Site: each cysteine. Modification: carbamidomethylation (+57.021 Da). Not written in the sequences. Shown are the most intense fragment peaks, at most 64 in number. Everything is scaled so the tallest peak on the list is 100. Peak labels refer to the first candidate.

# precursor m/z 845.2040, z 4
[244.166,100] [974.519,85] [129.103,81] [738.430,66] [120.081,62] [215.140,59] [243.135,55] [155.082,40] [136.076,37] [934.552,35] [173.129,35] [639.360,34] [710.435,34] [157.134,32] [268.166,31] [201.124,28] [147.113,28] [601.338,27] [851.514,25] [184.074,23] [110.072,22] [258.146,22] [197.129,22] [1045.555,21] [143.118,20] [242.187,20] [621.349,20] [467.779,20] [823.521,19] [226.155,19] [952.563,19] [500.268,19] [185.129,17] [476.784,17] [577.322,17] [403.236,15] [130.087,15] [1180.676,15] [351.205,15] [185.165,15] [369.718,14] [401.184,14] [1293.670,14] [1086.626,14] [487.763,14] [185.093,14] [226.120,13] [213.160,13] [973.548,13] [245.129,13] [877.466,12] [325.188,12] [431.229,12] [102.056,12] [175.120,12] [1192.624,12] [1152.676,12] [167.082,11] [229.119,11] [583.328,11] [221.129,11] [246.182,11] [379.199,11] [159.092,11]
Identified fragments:
y1: 147.113
y2: 244.166
y8: 973.548
y8+++: 325.188
y9: 1086.626
b7: 639.360
b8: 738.430
b8++: 369.718
b9: 851.514
b10: 952.563
b10++: 476.784
b12: 1180.676
b28+++: 1045.555
y1-H2O: 129.103
y1-NH3: 130.087
y2-H2O: 226.155
b7-H2O: 621.349
b10-H2O: 934.552
b10-H2O++: 467.779
a8: 710.435
a9: 823.521
a12: 1152.676
internal PAG: 226.120
internal PGI: 268.166
internal PGIY: 431.229
internal PFLKD: 601.338
imm E: 102.056
imm F: 120.081
imm Y: 136.076
Matches: {"GRLPAGSVITVEPGIYFCNFIIEPFLKDPK": "90%"}
Error: -0.7 ppm; Matched intensity: 52%; Bond coverage: 9 of 29; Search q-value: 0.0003; From protein: Probable Xaa-Pro aminopeptidase NCU11288 (NCU11288, A7UWH7); Location: 387-416; Species: Neurospora crassa; Observed mass: 3376.787 Da; Order not fixed by the main ion series: G1-S7, V11-E12, P13-I21, E23-D28

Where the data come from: Species of origin: Neurospora crassa. Experimental condition: strain: FGSC 2489; genotype: wild type; medium: Vogel's salts, pre-grown on 2% sucrose; treatment: cellobiose; dose: 0.5%; time: 2 minute. Digestion: trypsin. Data were collected on Q Exactive.